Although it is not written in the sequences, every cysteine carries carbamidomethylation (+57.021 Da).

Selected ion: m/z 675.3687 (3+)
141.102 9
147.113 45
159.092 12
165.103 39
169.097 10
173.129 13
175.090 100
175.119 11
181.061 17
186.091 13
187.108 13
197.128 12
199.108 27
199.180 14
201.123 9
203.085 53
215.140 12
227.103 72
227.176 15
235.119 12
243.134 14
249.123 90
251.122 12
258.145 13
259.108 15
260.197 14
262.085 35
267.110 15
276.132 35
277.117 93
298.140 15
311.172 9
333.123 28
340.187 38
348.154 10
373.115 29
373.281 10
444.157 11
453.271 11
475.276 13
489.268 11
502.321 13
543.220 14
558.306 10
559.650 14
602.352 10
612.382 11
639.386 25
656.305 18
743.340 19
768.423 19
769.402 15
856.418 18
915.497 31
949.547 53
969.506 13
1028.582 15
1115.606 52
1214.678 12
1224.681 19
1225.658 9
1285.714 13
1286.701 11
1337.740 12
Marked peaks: {"y1": 147.113, "y4": 489.268, "y5": 602.352, "y8": 949.547, "y8^2": 475.276, "y10": 1224.681, "y11": 1337.740, "y14^3": 559.650, "b2": 277.117, "b3": 348.154, "b13^2": 768.423, "y2-H2O": 258.145, "b2-H2O": 259.108, "a2": 249.123, "int(EAP)": 298.140, "int(PEI)": 340.187, "int(PEIL)": 453.271}
Suggested sequence: FEAPEILFQPHLINVEK
ID confidence: 0.99
Mods: none
Theoretical neutral mass: 2023.0779 Da
Intensity explained: 33%
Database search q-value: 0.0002
From protein: Actin-related protein 2 (arx-2, P53489)
Observed mass: 2023.084 Da
Order not shown by the fragments: F1-E2, P4-I6, F8-Q9, P10-L12, N14-E16

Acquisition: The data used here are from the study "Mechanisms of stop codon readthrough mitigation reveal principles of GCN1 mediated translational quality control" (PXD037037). The study covers Caenorhabditis elegans and Homo sapiens. The digesting enzyme was trypsin. Acquisition details: instrument Q Exactive HF, fragmentation HCD.